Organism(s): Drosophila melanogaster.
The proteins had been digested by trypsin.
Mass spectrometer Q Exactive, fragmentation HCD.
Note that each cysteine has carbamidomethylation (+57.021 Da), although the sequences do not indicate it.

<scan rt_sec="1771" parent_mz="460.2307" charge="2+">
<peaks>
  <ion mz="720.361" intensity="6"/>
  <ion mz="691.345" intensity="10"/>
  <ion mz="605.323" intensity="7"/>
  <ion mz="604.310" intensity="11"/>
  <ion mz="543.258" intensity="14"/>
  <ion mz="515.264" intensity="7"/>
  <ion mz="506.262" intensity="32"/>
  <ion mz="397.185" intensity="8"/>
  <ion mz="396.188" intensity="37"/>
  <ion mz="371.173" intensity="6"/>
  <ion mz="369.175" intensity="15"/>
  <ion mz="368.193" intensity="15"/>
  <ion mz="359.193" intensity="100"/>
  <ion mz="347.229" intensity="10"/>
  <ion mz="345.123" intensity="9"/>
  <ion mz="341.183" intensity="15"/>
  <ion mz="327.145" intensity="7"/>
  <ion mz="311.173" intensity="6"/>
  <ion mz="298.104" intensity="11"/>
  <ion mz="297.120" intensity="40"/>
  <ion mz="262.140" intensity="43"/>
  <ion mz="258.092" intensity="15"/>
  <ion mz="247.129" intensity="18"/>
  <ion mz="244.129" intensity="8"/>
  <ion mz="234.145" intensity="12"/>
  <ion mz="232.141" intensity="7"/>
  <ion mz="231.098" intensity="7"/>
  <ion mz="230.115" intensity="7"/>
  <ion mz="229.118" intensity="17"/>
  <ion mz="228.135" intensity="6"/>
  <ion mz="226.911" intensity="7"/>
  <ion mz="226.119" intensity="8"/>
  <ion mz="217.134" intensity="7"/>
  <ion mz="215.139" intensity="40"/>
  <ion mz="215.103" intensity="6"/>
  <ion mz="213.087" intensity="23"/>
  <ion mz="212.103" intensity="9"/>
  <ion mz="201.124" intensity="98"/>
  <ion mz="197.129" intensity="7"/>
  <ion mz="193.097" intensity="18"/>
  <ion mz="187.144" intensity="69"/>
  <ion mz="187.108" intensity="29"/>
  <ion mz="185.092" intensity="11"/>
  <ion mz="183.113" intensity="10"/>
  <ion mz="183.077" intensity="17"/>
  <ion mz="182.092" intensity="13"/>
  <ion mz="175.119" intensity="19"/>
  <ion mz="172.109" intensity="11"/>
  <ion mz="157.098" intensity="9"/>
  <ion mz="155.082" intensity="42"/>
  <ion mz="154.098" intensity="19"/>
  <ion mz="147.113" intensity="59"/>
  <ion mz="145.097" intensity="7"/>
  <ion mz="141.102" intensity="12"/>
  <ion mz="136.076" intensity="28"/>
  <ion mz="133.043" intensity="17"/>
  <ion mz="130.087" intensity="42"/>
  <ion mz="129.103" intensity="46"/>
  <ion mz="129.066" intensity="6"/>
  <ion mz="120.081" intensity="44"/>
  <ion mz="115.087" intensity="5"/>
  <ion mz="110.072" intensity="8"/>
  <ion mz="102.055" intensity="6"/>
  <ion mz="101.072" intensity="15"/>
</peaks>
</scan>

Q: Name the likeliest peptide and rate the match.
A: QADVFPDK, 99%

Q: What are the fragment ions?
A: [(101.072, "a1"), (120.081, "F immonium"), (129.103, "y1-H2O"), (130.087, "y1-NH3"), (147.113, "y1"), (172.109, "a2"), (182.092, "b2-H2O"), (183.077, "b2-NH3"), (185.092, "int. PD-CO"), (187.108, "int. DV-CO"), (213.087, "int. PD"), (215.103, "int. DV"), (244.129, "y2-H2O"), (262.140, "y2"), (297.120, "b3-H2O"), (298.104, "b3-NH3"), (341.183, "y3-H2O"), (359.193, "y3"), (396.188, "b4-H2O"), (506.262, "y4"), (543.258, "b5-H2O"), (720.361, "y6")]

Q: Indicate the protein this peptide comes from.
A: Probable methylcrotonoyl-CoA carboxylase beta chain, mitochondrial (Mccc2, Q9V9A7), residues 180 to 187.